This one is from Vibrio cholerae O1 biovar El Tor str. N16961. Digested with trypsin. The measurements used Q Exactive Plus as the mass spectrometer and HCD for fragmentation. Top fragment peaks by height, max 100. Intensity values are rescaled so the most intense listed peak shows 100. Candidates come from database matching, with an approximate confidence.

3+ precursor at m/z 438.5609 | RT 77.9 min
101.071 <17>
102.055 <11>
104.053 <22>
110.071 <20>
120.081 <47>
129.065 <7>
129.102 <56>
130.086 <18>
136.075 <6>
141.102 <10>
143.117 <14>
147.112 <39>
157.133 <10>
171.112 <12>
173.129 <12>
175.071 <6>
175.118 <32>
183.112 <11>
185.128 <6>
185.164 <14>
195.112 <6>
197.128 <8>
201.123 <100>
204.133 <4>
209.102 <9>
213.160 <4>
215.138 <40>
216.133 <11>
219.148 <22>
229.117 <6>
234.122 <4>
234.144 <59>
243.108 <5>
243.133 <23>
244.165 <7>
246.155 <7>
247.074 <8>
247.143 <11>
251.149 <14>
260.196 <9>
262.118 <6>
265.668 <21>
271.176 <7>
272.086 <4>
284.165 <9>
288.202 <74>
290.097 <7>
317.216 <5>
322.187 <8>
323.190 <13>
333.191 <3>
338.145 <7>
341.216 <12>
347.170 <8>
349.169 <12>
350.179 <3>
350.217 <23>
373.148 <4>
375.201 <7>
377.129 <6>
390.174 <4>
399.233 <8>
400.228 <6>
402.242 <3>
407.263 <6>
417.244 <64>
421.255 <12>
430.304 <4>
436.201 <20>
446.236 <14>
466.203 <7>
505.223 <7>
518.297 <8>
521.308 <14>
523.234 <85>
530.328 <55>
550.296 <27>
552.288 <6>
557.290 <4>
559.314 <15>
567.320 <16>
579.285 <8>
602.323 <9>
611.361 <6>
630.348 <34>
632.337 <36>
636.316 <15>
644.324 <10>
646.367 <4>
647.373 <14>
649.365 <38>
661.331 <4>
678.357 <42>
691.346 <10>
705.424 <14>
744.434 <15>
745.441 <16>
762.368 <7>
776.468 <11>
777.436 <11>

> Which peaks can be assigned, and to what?
147.112 = y1 +K | 234.144 = y2 +S | 349.169 = y3 +D | 436.201 = y4 +S | 523.234 = y5 +S | 262.118 = y5(2+) | 636.316 = y6 +I | 213.160 = b2 +VL | 350.217 = b3 +H | 421.255 = b4 +A | 550.296 = b5 +E | 678.357 = b6 +Q | 129.102 = y1-H2O | 130.086 = y1-NH3 | 216.133 = y2-H2O | 505.223 = y5-H2O | 661.331 = b6-NH3 | 185.164 = a2 | 272.086 = internal SSD-H2O | 290.097 = internal SSD | 322.187 = internal LHA | 338.145 = internal HAE | 377.129 = internal SSDS | 466.203 = internal HAEQ | 101.071 = Q immonium | 102.055 = E immonium | 110.071 = H immonium

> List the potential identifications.
VLHAEQISSDSK (0.99)

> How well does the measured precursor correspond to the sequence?
Since the calculated m/z is 438.5614, the error works out to -1.1 ppm.

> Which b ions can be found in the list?
b2, b3, b4, b5 and b6.